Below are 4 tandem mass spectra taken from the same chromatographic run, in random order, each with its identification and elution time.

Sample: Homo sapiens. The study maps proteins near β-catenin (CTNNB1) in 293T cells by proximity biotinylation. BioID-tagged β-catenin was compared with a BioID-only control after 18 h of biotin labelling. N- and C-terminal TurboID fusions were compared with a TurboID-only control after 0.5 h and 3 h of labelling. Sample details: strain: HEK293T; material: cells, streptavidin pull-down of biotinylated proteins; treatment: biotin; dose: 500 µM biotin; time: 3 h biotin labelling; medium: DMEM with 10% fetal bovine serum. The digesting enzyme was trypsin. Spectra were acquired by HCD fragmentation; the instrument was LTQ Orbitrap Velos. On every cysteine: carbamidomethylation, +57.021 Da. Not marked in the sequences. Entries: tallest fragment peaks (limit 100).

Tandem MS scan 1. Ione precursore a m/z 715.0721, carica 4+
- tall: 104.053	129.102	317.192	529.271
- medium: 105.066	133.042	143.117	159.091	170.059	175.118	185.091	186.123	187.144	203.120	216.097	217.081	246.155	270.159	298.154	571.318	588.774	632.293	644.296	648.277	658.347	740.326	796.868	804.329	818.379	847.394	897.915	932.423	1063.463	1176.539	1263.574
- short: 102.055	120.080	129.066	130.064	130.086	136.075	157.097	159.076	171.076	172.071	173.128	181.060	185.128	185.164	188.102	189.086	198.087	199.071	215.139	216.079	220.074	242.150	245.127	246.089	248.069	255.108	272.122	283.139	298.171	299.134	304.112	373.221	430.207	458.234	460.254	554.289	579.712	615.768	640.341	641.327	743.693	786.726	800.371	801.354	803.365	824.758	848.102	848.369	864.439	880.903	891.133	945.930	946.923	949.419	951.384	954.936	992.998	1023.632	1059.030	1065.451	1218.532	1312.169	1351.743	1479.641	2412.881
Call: TNGKGISCMNTTLSESPFKCDPDAAR
Match confidence: probable
Peaks accounted for: 529.27 [y5], 104.05 [imm M], 317.19 [y3], 216.10 [b2], 804.33 [y7], 1176.54 [y10], 175.12 [y1], 740.33 [y13++], 796.87 [y14++], 133.04 [imm C(cam)], 246.16 [y2], 932.42 [y8], 632.29 [y11++], 1263.57 [y11], 847.39 [y15++], 818.38 [b8], 897.92 [y16++], 571.32 [b6], 217.08 [internal-SE], 185.09 [internal-SP], 186.12 [internal-GK], 648.28 [internal-PFKCD], 187.14 [internal-TL-CO], 588.77 [y10++], 1063.46 [b10], 658.35 [b7], 644.30 [y6], 373.22 [internal-PFK], 198.09 [b2-H2O], 248.07 [internal-SC], 199.07 [b2-NH3], 949.42 [b9], 188.10 [a2], 1479.64 [y13], 120.08 [imm F], 245.13 [internal-PF], 102.06 [imm E], 215.14 [internal-TL], 954.94 [y17++], 246.09 [internal-MN], 945.93 [y17-H2O++], 220.07 [internal-SC-CO], 460.25 [internal-SPFK], 458.23 [b5], 800.37 [b8-H2O], 304.11 [internal-SES], 880.90 [b17-H2O++], 157.10 [internal-SP-CO], 641.33 [b7-NH3], 640.34 [b7-H2O], 172.07 [internal-NG], 189.09 [internal-SE-CO], 801.35 [b8-NH3], 255.11 [b3-H2O], 554.29 [b6-NH3]
Recorded at 63.9 min

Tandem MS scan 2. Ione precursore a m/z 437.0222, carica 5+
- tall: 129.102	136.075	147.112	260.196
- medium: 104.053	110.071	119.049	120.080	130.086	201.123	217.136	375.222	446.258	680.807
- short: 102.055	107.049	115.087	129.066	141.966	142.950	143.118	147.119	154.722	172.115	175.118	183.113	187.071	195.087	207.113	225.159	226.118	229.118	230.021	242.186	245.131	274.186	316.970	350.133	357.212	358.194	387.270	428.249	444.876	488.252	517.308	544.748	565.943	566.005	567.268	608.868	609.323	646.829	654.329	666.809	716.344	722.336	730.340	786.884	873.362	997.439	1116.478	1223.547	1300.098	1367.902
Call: MLKDKFNECGHVLYADIK
Match confidence: confident
Peaks accounted for: 136.08 [imm Y], 147.11 [y1], 129.10 [y1-H2O], 260.20 [y2], 130.09 [y1-NH3], 375.22 [y3], 217.14 [a2], 104.05 [imm M], 110.07 [imm H], 201.12 [internal-DI-CO], 680.81 [b11++], 446.26 [y4], 120.08 [imm F], 242.19 [y2-H2O], 245.13 [b2], 357.21 [y3-H2O], 730.34 [b12++], 195.09 [internal-GH], 488.25 [b4], 102.06 [imm E], 229.12 [internal-DI], 358.19 [y3-NH3], 609.32 [y5], 1223.55 [b10], 187.07 [internal-AD], 350.13 [internal-YAD], 786.88 [b13++], 428.25 [y4-H2O]
Recorded at 61.6 min

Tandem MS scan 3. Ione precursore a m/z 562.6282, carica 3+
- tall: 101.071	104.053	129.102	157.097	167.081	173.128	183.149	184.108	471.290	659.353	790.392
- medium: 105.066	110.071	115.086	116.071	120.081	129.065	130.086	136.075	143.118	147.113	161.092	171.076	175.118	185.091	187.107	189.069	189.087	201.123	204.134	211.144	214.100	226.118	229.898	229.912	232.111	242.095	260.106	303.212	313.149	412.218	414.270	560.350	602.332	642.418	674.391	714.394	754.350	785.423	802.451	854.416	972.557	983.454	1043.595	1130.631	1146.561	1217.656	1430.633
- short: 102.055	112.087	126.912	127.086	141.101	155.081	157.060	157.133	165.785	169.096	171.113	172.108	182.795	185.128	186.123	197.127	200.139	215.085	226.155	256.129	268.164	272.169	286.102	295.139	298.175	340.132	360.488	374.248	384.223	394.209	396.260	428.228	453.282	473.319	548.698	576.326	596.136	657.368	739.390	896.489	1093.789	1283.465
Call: (pyro)-QM(ox)PLSSAGLQNSVAKR
Match confidence: confident
Peaks accounted for: 104.05 [imm M], 101.07 [imm Q], 175.12 [y1], 674.39 [y6], 802.45 [y7], 1217.66 [y12], 560.35 [y5], 972.56 [y9], 714.39 [y14++], 1043.60 [y10], 1130.63 [y11], 785.42 [y7-NH3], 303.21 [y2], 374.25 [y3], 473.32 [y4], 112.09 [imm R-NH3], 657.37 [y6-NH3], 272.17 [y5-NH3++]
Probably co-isolated: SPQVKPASTMGMGPLGK, charge 3, m/z 562.63; its peaks: 147.11 [y1], 185.09 [b2], 204.13 [y2], 313.15 [b3], 412.22 [b4], 414.27 [y4], 471.29 [y5], 602.33 [y6], 659.35 [y7], 790.39 [y8], 1146.56 [y12]
Recorded at 50.3 min

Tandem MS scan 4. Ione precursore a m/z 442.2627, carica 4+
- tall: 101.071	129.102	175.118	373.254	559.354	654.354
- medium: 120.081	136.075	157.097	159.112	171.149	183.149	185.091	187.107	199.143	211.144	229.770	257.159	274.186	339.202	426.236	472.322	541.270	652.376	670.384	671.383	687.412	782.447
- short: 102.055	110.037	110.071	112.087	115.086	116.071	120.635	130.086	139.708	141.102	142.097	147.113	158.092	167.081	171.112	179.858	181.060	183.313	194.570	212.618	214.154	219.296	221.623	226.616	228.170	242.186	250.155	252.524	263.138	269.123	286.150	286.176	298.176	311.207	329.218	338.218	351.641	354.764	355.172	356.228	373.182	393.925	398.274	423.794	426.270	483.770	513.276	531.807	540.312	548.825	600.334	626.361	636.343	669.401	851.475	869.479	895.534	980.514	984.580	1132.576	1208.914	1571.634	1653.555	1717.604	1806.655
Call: ERSPALKSPLQSVVVR
Match confidence: confident
Peaks accounted for: 373.25 [y3], 559.35 [y5], 175.12 [y1], 101.07 [imm Q], 654.35 [b6], 472.32 [y4], 274.19 [y2], 670.38 [y6-NH3], 782.45 [b7], 183.15 [internal-PL-CO], 541.27 [b5], 159.11 [internal-SV-CO], 185.09 [internal-SP], 211.14 [internal-PL], 257.16 [y2-NH3], 171.15 [internal-VV-CO], 187.11 [internal-SV], 157.10 [internal-SP-CO], 426.24 [b8-H2O++], 339.20 [internal-PLQ], 199.14 [internal-VV], 687.41 [y6], 158.09 [y1-NH3], 626.36 [a6], 869.48 [b8], 298.18 [internal-SPL], 355.17 [b3-H2O], 373.18 [b3], 513.28 [a5], 426.27 [internal-LKSP], 851.48 [b8-H2O], 540.31 [b10++], 356.23 [y3-NH3], 242.19 [internal-LK], 286.15 [b2], 669.40 [y6-H2O], 483.77 [b9++], 286.18 [internal-SVV], 636.34 [b6-H2O], 102.06 [a1], 269.12 [b2-NH3], 329.22 [internal-LKS], 311.21 [internal-LKS-H2O], 984.58 [y9], 226.62 [b4-H2O++], 167.08 [internal-SP-H2O], 112.09 [imm R-NH3]
Recorded at 51.8 min